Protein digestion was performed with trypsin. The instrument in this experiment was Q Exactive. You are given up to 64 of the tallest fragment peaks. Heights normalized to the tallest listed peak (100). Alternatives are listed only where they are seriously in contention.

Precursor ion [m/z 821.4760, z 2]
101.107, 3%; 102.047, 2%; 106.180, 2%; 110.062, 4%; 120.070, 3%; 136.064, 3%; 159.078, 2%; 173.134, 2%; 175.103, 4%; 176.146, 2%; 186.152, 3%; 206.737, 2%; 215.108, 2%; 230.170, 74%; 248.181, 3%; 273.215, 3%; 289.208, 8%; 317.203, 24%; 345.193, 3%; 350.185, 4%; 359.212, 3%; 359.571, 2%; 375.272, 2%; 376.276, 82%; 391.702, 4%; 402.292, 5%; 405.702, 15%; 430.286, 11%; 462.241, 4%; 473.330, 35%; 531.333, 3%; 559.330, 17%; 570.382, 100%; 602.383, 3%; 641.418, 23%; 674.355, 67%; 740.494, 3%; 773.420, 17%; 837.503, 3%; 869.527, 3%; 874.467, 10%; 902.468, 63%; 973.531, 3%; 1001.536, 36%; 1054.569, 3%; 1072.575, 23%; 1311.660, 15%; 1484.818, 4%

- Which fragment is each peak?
  cleaved tag = 230.170; a1 = 289.208; b1 = 317.203; y1 = 376.276; a2 = 402.292; b2 = 430.286; y2 = 473.330; a3 = 531.333; b3 = 559.330; y3 = 570.382; y4 = 641.418; b4 = 674.355; y5 = 740.494; b5 = 773.420; y6 = 869.527; a6 = 874.467; b6 = 902.468; b7 = 1001.536; b8-H2O = 1054.569; b8 = 1072.575

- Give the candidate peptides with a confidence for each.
  [+229.1629]-SIEDVEVAPPK[+229.1629] (0.99)

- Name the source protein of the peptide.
  All-trans-retinol dehydrogenase [NAD(+)] ADH1B (ADH1B, P00325), residues 23 to 33.

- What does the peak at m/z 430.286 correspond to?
  For m/z 430.286, the assignment is b2: the first 2 residues (SI), charge 1+.

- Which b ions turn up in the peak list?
  b1, b2, b3, b4, b5, b6, b7 and b8.

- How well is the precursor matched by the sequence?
  The computed m/z is 821.4768; the error is therefore -1.0 ppm.